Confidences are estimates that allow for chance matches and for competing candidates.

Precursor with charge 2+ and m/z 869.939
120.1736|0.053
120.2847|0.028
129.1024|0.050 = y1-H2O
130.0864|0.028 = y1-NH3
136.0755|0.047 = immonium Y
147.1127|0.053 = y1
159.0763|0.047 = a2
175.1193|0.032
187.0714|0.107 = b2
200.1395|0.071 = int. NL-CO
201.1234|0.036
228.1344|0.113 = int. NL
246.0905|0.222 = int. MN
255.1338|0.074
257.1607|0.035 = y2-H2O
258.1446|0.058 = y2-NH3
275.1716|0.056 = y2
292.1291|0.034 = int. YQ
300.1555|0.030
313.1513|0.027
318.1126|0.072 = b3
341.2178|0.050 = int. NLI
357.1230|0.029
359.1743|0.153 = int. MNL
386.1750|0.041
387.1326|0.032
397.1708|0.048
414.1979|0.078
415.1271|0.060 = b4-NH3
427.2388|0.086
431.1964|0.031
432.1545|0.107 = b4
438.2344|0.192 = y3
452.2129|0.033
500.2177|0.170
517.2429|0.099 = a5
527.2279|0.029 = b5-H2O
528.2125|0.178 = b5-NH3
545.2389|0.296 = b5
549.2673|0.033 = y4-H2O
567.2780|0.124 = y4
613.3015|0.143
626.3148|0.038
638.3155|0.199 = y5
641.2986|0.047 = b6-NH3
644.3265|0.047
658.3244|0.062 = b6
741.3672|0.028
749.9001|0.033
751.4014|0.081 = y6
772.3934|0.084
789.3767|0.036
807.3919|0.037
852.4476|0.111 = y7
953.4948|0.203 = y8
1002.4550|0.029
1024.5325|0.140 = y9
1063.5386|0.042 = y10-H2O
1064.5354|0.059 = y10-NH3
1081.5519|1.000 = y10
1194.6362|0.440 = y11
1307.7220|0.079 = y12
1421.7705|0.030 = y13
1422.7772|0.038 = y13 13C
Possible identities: {"GEMNLIGATTLAEYQK": "near certain, 99%"}
Mods: none; Calculated mass: 1737.8607 Da; Share of listed intensity explained: 79%; Backbone bonds with an ion: 14 of 15; Protein: ATPase AAA-2 domain protein (Pden_4012, A1B984); Protein's organism: Paracoccus denitrificans; Precursor neutral mass: 1737.863 Da; Stretches of unproven order: G1-E2

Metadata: This one is from Paracoccus denitrificans SD1. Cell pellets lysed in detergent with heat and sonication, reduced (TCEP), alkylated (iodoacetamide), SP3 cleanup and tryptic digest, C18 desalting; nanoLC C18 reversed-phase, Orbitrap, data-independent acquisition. Recorded for this sample: material: cells. Digestion enzyme: trypsin. Fragmentation by HCD; spectra measured on Orbitrap Exploris 480.